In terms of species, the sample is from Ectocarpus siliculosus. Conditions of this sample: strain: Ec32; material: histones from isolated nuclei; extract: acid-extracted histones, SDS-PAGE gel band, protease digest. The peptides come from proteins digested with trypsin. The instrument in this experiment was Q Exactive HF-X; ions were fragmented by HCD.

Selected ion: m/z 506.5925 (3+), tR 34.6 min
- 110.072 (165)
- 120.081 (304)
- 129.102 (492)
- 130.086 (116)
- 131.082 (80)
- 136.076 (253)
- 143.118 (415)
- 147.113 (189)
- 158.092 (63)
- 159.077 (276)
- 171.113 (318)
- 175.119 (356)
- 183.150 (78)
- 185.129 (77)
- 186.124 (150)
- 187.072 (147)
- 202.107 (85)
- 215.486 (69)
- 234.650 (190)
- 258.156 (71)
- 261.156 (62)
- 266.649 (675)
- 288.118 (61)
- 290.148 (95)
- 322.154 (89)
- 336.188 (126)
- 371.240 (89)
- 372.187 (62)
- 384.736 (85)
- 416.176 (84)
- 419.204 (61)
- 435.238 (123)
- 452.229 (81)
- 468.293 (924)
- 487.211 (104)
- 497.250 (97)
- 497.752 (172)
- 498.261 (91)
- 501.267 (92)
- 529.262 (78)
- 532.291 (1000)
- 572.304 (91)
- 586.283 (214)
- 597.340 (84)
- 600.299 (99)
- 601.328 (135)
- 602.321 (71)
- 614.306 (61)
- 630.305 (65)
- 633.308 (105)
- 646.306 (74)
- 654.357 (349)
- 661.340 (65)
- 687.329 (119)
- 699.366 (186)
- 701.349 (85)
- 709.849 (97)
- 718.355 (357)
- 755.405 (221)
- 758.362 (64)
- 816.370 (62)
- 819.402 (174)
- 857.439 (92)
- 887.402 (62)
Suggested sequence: VAGKDDITGEPLM(ox)R
Probability correct: 0.99
Other candidates: none found
Elemental formula: C63H108N18O23S | Monoisotopic mass: 1516.7555 Da | Error: +0.1 ppm | Bonds covered: 10 of 13 | From protein: Adenylate kinase (adenylate, D7FV44) | Position in protein: 168-181 | Protein's organism: Ectocarpus siliculosus | Precursor neutral mass: 1516.756 Da | Residues whose order the peaks leave open: G3-D6
Labelled peaks: 532.29 -> y4, 468.29 -> y4-CH4SO, 266.65 -> y4²⁺, 143.12 -> a2, 718.36 -> y6, 175.12 -> y1, 654.36 -> y6-CH4SO, 171.11 -> b2, 755.41 -> y7-CH4SO, 586.28 -> b6, 234.65 -> y4-CH4SO²⁺, 699.37 -> b7, 819.40 -> y7, 435.24 -> y3, 709.85 -> y13²⁺, 857.44 -> b9, 371.24 -> y3-CH4SO, 322.15 -> y2, 416.18 -> internal-GKDD, 597.34 -> y5-CH4SO, 258.16 -> y2-CH4SO, 661.34 -> y5, 158.09 -> y1-NH3, 372.19 -> internal-AGKD, 288.12 -> internal-TGE